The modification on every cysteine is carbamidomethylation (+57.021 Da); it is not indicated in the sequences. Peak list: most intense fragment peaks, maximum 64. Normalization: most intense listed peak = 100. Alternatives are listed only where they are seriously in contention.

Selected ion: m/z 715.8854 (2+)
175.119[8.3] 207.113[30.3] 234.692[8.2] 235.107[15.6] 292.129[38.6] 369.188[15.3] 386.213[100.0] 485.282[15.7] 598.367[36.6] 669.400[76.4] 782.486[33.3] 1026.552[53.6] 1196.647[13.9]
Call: AYGIDEIALVPGGR 99%
Monoisotopic mass: 1429.7565 Da; Precursor error: -0.2 ppm; Matched intensity: 98%; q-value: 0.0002; Order not fixed by the main ion series: A1-Y2, D5-E6, P11-G13
Labelled peaks:
175.119[8.3] [y1] 207.113[30.3] [a2] 234.692[8.2] [n/a] 235.107[15.6] [b2] 292.129[38.6] [b3] 369.188[15.3] [y4-NH3] 386.213[100.0] [y4] 485.282[15.7] [y5] 598.367[36.6] [y6] 669.400[76.4] [y7] 782.486[33.3] [y8] 1026.552[53.6] [y10] 1196.647[13.9] [y12]

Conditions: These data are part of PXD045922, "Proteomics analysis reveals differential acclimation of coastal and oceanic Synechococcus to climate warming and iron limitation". Sample conditions: organism: Synechococcus sp; material: cells; medium: Aquil synthetic seawater. Proteins were digested with trypsin. The experiment used Q Exactive as its mass spectrometer.